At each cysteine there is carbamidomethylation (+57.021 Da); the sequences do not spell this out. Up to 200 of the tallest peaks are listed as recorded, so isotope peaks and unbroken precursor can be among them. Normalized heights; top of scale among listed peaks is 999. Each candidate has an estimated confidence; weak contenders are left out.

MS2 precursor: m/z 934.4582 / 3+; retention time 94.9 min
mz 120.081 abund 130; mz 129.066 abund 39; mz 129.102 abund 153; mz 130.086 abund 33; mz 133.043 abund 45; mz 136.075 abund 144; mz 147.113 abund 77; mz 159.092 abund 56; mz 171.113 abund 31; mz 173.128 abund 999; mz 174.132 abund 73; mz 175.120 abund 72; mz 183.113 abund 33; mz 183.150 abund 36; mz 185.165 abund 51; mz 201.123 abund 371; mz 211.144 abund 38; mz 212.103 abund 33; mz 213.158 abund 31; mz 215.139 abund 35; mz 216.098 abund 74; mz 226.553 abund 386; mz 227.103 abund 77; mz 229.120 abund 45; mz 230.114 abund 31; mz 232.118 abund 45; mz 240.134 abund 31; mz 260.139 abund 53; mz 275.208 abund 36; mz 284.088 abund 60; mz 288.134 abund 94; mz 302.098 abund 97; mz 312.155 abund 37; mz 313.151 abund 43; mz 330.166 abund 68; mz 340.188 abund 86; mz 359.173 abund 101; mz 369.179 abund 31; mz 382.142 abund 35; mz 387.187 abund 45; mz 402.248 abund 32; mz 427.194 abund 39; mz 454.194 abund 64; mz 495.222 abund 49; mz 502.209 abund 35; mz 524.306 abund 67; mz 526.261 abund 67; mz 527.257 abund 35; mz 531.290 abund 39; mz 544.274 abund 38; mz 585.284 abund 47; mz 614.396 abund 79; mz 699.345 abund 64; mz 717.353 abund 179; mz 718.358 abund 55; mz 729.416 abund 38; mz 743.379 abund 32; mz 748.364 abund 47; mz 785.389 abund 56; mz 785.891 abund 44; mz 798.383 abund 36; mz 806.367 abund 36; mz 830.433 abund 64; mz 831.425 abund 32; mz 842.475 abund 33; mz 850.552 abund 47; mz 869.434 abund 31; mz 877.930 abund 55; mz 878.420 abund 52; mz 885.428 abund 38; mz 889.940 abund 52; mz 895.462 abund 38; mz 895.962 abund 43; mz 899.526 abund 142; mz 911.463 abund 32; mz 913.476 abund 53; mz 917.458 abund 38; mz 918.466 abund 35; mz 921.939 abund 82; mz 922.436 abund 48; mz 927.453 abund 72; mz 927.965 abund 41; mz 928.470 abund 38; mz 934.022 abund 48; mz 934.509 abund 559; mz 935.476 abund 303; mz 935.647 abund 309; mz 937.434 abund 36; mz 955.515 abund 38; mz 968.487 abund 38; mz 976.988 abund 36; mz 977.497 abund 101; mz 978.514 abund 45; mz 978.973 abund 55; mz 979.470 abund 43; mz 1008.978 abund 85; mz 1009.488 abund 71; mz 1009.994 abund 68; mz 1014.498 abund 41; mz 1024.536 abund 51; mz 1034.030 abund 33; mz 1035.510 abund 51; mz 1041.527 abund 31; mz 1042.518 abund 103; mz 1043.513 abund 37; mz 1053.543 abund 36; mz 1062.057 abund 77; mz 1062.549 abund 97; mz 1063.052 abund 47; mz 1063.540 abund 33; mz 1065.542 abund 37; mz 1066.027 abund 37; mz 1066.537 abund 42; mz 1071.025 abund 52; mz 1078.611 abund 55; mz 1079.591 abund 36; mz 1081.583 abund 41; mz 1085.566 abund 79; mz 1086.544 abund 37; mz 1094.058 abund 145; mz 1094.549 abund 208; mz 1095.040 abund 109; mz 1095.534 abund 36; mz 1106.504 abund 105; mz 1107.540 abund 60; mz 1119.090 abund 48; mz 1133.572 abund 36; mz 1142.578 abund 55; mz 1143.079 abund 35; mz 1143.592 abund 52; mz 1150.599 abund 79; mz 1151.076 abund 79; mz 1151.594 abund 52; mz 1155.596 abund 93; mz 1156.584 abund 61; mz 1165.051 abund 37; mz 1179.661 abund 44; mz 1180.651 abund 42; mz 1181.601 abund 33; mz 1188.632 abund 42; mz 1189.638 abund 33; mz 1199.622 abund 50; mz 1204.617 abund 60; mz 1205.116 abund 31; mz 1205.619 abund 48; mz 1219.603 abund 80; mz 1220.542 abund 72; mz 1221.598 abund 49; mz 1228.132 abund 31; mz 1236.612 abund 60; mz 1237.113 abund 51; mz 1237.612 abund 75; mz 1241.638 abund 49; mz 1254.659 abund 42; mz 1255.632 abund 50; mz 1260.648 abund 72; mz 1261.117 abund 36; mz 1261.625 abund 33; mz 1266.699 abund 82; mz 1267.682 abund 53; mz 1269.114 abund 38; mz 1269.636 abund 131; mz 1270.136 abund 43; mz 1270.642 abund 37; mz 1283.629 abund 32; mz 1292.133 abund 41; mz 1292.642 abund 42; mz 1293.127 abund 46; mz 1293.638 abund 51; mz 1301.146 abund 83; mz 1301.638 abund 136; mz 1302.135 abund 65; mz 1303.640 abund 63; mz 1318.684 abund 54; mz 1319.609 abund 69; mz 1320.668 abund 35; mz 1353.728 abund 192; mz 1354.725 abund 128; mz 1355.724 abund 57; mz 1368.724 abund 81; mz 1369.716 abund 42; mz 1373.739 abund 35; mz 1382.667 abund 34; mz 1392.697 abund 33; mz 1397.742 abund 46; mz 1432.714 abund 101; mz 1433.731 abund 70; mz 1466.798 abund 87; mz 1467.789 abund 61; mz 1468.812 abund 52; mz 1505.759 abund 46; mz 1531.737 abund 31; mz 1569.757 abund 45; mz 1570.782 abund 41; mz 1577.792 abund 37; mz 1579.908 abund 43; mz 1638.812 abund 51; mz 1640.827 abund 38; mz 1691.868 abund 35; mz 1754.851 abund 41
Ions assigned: y1 175.120, y3 402.248, y4 531.290, y6 717.353, y7 830.433, y9 1106.504, y10 1219.603, y11 1318.684, y12 1432.714, y13 1569.757, y14 1640.827, y15 1754.851, y15^2 877.930, y16^2 927.453, y17^2 1008.978, y18^2 1065.542, y19^2 1094.058, y20^2 1150.599, y22^2 1236.612, y23^2 1301.146, b2 201.123, b3 330.166, b4 387.187, b5 502.209, b8 785.389, y6-H2O 699.345, y8-CH4SO 913.476, y9-CH4SO 1042.518, y10-CH4SO 1155.596, y16-CH4SO^2 895.462, y22-CH4SO^2 1204.617, y23-H2O^2 1292.133, b2-H2O 183.113, b3-H2O 312.155, b4-H2O 369.179, b19-H2O^2 1034.030, a2 173.128, int. EGD-H2O 284.088, int. EGD 302.098, Imm-Y 136.075, a2 M+1 174.132, y6 M+1 718.358, y16-CH4SO^2 M+1 895.962, y17^2 M+1 1009.488, y17^2 M+2 1009.994, y9-CH4SO M+1 1043.513, y22-CH4SO^2 M+1 1205.116, y22-CH4SO^2 M+2 1205.619, y22^2 M+1 1237.113, y22^2 M+2 1237.612, y23-H2O^2 M+1 1292.642, y23^2 M+1 1301.638, y23^2 M+2 1302.135
Shortlist:
  TVEGDLGLYVNAHNVIEM[Oxidation]IGEENLR, 90%
Modified residues: oxidation on M18; Formula: C120H193N33O42S; Calculated monoisotopic mass: 2800.3702 Da; Precursor mass error: -6.2 ppm; Intensity explained: 34%; Backbone bonds with an ion: 20 of 24; Observed mass: 2800.353 Da; Residues whose order the peaks leave open: T1-V2, E17-M18, G20-E21, N23-L24

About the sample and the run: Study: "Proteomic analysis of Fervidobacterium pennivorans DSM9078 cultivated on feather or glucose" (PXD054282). The origin of the sample is Fervidobacterium pennivorans DSM 9078. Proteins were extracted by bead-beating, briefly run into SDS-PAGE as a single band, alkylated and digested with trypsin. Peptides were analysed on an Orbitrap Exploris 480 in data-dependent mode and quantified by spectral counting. The sample: strain: DSM 9078; genome: CP003260. The peptides result from digestion with trypsin. MS used: Orbitrap Exploris 480.